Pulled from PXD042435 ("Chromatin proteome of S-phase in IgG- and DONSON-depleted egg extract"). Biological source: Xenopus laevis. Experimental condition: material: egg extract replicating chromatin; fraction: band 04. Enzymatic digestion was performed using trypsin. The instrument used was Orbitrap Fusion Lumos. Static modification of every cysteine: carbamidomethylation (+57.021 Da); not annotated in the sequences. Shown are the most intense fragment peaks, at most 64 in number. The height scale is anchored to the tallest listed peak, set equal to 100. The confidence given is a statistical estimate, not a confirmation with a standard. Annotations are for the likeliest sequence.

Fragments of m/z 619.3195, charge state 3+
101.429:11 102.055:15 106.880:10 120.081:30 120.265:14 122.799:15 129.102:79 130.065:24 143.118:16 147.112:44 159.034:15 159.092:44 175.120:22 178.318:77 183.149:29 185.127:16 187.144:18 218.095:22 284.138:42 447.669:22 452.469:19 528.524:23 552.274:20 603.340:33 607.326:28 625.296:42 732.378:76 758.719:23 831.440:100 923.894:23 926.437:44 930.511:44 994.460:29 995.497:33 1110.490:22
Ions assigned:
y(1) +K: 147.11
y(5): 603.34
y(6) +E: 732.38
y(7) +V: 831.44
y(8) +V: 930.51
y(10)++ +PW: 607.33
b(9): 926.44
y(1)-H2O: 129.10
b(7)-H2O: 625.30
a(2): 143.12
internal-PW: 284.14
E immonium: 102.06
W immonium: 159.09
Proposed peptide: IGTGENAPWVVEDELVK
Confidence: fairly confident
Modified residues: none
Calculated monoisotopic mass: 1854.9363 Da
Explained intensity: 54%
Bonds covered: 6 of 16
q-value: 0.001
Neutral mass: 1854.937 Da